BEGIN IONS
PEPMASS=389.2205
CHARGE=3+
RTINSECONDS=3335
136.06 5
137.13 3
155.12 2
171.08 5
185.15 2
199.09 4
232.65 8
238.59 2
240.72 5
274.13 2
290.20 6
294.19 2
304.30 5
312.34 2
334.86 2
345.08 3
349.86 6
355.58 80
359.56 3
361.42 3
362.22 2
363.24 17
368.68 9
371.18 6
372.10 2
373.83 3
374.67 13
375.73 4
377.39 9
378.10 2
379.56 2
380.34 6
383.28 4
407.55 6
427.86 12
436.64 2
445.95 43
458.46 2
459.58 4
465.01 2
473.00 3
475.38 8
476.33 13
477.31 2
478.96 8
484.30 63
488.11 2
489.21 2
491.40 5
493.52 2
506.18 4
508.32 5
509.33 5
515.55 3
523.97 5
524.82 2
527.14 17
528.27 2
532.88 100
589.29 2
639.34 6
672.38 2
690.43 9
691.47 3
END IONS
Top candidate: TPLSQYLAHK(+8.01) (confidence 99%)
Molecular formula: C47[13C]6H84N12[15N]2O15
Theoretical neutral mass: 1164.6383 Da
Bond coverage: 7 of 9
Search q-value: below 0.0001
From protein: Putative pyruvate, phosphate dikinase regulatory protein (NWMN_1466, A6QHA6)
Organism: Staphylococcus aureus
Order not fixed by the main ion series: S4-Q5, A8-H9
Annotated peaks:
Imm-Y: 136.06
y(1): 155.12
a(2): 171.08
b(2): 199.09
y(9)(3+): 355.58
y(3): 363.24
y(7)(2+): 427.86
y(4): 476.33
y(4) 13C: 477.31
y(8)(2+): 484.30
y(9)(2+): 532.88
y(5): 639.34
b(6): 690.43
b(6) 13C: 691.47

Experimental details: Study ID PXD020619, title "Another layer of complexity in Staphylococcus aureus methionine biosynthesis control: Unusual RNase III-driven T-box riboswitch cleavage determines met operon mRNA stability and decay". organism=Staphylococcus aureus subsp. aureus str. Newman. The digestion used trypsin. The experiment used CID for fragmentation. Fragment m/z values are accurate only to about 0.5.